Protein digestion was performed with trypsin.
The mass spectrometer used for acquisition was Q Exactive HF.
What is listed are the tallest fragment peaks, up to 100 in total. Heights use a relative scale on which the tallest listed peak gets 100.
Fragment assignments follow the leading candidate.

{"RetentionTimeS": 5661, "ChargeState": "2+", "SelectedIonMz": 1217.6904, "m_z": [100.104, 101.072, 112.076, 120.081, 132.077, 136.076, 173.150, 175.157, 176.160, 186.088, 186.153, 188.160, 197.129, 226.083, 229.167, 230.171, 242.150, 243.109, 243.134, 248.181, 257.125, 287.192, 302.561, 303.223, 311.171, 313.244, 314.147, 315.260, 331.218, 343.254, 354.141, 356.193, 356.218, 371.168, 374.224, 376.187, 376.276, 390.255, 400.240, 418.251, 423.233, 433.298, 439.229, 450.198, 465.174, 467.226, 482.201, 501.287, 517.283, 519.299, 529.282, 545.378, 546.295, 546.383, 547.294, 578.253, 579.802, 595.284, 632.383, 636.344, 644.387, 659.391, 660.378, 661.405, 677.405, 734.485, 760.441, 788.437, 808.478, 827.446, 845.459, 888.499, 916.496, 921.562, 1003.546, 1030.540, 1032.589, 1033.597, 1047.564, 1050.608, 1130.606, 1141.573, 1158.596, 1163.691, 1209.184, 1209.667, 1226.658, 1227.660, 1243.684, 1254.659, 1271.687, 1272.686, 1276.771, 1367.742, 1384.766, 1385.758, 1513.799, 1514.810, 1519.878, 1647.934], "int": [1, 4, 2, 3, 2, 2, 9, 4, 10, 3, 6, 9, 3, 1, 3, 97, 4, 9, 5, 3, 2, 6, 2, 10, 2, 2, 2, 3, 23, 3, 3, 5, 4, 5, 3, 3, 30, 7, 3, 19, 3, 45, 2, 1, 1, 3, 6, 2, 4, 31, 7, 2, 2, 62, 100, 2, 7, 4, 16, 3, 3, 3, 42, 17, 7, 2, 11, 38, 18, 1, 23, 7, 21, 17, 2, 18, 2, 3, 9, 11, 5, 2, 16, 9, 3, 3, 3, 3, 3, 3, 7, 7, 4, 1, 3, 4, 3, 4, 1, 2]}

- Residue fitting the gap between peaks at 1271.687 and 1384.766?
  Gap: 113.079 | Match: leucine or isoleucine (L/I) | Residue mass: 113.084

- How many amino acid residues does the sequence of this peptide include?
  Length: 18 residues.

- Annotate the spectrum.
  376.276 y1 +K[TMT6plex] | 433.298 y2 +G | 546.383 y3 +L | 661.405 y4 +D | 808.478 y5 +F | 921.562 y6 +L | 1050.608 y7 +E | 1163.691 y8 +L | 1276.771 y9 +L | 331.218 b1 +[TMT6plex]-T | 418.251 b2 +S | 547.294 b3 +E | 660.378 b4 +I | 788.437 b5 +Q | 845.459 b6 +G | 916.496 b7 +A | 1030.540 b8 +N | 1158.596 b9 +Q | 1271.687 b10 +L | 1384.766 b11 +L | 1513.799 b12 +E | 644.387 y4-NH3 | 1032.589 y7-H2O | 400.240 b2-H2O | 529.282 b3-H2O | 827.446 b6-H2O | 1141.573 b9-NH3 | 1254.659 b10-NH3 | 1367.742 b11-NH3 | 303.223 a1 | 390.255 a2 | 519.299 a3 | 632.383 a4 | 760.441 a5 | 888.499 a7 | 1130.606 a9 | 1243.684 a10 | 186.088 internal QG | 242.150 internal IQ | 243.109 internal NQ | 243.134 internal EI | 257.125 internal QGA | 314.147 internal ANQ | 356.193 internal NQL | 356.218 internal LLE | 371.168 internal QGAN | 376.187 internal LFD | 101.072 imm. Q | 120.081 imm. F | 230.171 cleaved tag | 1033.597 y7-H2O isotope | 1272.686 b10 isotope | 1385.758 b11 isotope | 1514.810 b12 isotope

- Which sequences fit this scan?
  [TMT6plex]-TSEIQGANQLLELFDLGK[TMT6plex]
Conf.: 99%

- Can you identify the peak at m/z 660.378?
  For m/z 660.378, the assignment is b4: the first 4 residues (TSEI), charge 1+.

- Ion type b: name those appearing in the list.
  b1, b2, b3, b4, b5, b6, b7, b8, b9, b10, b11 and b12.

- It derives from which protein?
  Magnesium-dependent phosphatase 1 (Mdp1, Q9D967), residues 71 to 88.